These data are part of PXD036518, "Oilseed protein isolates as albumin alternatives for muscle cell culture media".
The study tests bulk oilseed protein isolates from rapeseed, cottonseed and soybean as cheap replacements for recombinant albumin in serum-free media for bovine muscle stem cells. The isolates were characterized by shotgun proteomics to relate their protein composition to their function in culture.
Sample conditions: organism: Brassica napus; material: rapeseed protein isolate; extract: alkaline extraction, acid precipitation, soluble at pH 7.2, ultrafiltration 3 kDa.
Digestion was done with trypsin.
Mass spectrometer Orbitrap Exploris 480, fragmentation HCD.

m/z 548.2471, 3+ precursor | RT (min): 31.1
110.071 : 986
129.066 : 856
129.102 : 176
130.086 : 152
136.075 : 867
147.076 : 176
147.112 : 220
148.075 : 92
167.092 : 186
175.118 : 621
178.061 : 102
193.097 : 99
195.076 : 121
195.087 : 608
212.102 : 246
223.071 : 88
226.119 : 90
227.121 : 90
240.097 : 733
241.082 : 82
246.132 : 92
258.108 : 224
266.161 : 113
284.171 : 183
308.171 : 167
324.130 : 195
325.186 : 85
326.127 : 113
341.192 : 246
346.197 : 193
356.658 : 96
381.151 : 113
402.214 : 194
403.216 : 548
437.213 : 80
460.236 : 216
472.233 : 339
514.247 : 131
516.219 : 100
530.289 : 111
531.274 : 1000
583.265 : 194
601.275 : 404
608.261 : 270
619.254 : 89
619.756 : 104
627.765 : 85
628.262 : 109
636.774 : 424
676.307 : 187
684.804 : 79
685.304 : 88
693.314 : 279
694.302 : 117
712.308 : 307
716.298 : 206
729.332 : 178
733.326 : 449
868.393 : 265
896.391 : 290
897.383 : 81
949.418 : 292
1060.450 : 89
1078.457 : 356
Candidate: EQLGHEGYQEMGHK (prob. 0.99)
PTMs: none | Calculated mass: 1641.7206 Da | Backbone bonds with an ion: 11 of 13 | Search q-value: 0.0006
Fragment annotation: immonium H (110.071), y1-H2O (129.102), y1-NH3 (130.086), immonium Y (136.075), y1 (147.112), int GH-CO (167.092), int GH (195.087), b2-H2O (240.097), b2-NH3 (241.082), b2 (258.108), y2-H2O (266.161), y2 (284.171), int LGH (308.171), int GHE (324.130), int MGH (326.127), y3 (341.192), y6-NH3++ (356.658), int GHEG (381.151), int LGHE (437.213), y4 (472.233), y5-H2O (583.265), y5 (601.275), y10++ (608.261), y11-H2O++ (627.765), y11-NH3++ (628.262), y11++ (636.774), b6-H2O (676.307), y12-NH3++ (684.804), y12-NH3++ isotope (685.304), y12++ (693.314), y6-NH3 (712.308), y6 (729.332), b7-H2O (733.326), b8-H2O (896.391), y8 (949.418), y9-H2O (1060.450), y9 (1078.457)